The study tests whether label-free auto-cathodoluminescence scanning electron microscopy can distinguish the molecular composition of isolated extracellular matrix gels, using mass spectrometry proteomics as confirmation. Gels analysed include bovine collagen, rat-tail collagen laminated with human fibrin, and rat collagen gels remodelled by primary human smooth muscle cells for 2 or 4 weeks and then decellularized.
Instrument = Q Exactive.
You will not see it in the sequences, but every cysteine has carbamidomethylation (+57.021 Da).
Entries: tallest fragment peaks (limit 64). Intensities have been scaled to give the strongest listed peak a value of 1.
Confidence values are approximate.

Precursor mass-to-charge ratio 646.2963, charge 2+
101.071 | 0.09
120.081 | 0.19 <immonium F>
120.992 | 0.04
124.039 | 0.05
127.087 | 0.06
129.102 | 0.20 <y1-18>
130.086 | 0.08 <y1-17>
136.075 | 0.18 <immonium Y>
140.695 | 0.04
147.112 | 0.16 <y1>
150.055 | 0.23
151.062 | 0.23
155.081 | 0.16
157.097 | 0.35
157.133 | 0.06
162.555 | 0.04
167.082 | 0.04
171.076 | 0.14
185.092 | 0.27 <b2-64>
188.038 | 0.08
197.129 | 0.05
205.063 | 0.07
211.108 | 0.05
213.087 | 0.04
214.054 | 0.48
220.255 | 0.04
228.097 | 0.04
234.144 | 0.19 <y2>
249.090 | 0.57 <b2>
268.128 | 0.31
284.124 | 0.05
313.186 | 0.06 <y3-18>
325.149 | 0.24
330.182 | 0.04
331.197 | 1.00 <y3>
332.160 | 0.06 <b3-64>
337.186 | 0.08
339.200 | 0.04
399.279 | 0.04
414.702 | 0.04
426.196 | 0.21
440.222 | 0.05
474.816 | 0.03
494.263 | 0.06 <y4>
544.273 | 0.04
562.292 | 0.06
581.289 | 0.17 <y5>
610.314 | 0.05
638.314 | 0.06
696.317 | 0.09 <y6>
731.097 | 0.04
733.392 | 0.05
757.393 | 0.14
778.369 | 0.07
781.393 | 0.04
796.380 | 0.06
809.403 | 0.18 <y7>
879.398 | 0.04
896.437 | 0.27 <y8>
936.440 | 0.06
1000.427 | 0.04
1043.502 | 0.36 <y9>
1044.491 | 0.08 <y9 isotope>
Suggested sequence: TM[+15.9949]FSLDSYPSK
Confidence in the match: 0.99
Not ruled out: n/a
PTMs: oxidation on M2
Intensity explained: 49%
Bond coverage: 9 of 10